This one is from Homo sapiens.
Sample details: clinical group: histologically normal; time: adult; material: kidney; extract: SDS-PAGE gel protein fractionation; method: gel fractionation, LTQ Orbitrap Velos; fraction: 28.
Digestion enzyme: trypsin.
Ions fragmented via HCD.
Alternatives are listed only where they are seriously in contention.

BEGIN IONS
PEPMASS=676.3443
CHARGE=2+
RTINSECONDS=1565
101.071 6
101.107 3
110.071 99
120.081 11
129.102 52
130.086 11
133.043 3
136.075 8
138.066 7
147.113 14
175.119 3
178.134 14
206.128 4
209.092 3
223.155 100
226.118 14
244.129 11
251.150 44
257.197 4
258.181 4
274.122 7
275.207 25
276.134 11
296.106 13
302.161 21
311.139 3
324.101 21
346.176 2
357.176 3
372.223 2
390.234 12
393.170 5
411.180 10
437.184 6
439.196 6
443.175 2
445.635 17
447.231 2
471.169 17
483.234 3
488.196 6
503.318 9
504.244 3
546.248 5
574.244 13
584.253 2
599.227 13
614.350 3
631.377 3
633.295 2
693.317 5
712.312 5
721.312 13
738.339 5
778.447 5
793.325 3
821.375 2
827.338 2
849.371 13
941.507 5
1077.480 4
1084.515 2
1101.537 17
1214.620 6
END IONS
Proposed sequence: HIC[Carbamidomethyl]YFQIDKK (near certain, 99%)
Mods: carbamidomethylation on C3
Source protein: Dipeptidyl peptidase 4 (DPP4, P27487)
Residues: 383-392
Organism: Homo sapiens
Annotated peaks: y1 = 147.113, y2 = 275.207, y3 = 390.234, y4 = 503.318, y5 = 631.377, y6 = 778.447, y7 = 941.507, y8 = 1101.537, y9 = 1214.620, b2 = 251.150, b3 = 411.180, b4 = 574.244, b5 = 721.312, b6 = 849.371, b8 = 1077.480, y1-H2O = 129.102, y1-NH3 = 130.086, y2-H2O = 257.197, y2-NH3 = 258.181, y3-H2O = 372.223, y5-NH3 = 614.350, y8-NH3 = 1084.515, b3-H2O = 393.170, a2 = 223.155, a4 = 546.248, a5 = 693.317, a6 = 821.375, internal DK = 244.129, internal IC[Carbamidomethyl] = 274.122, internal FQ = 276.134, internal C[Carbamidomethyl]Y-CO = 296.106, internal YF = 311.139, internal C[Carbamidomethyl]Y = 324.101, internal QID = 357.176, internal IC[Carbamidomethyl]Y = 437.184, internal YFQ = 439.196, internal C[Carbamidomethyl]YF = 471.169, internal FQID = 504.244, internal IC[Carbamidomethyl]YF = 584.253, internal C[Carbamidomethyl]YFQ = 599.227, immonium Q = 101.071, immonium K = 101.107, immonium H = 110.071, immonium F = 120.081, immonium C(cam) = 133.043, immonium Y = 136.075